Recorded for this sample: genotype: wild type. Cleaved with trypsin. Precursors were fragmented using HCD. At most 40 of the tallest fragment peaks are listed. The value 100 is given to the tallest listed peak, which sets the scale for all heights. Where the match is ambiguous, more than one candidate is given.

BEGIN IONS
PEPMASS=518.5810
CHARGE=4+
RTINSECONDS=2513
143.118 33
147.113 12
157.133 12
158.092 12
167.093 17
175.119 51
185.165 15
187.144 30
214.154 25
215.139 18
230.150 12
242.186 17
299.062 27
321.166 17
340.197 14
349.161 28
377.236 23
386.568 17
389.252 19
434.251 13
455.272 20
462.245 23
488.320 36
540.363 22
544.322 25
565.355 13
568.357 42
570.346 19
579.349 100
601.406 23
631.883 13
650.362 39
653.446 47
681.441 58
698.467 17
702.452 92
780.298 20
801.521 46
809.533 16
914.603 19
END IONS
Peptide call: (+57.02)-RLAGLLKPGGHLVTLVTLR
Confidence: favoured, 65%
Other contenders: other (outside chance, 35%)
Precursor neutral mass: 2070.295 Da
Annotated peaks: 579.349 b11++; 702.452 y6; 681.441 b6; 175.119 y1; 653.446 a6; 801.521 y7; 568.357 b5; 488.320 y4; 187.144 TL-CO internal; 349.161 PGGH internal; 462.245 PGGHL internal; 601.406 y5; 540.363 a5; 455.272 b4; 389.252 y3; 570.346 b11-H2O++; 914.603 y8; 215.139 TL internal; 386.568 b11+++; 242.186 LK internal; 809.533 b7; 340.197 KPGG internal; 631.883 y12++; 158.092 y1-NH3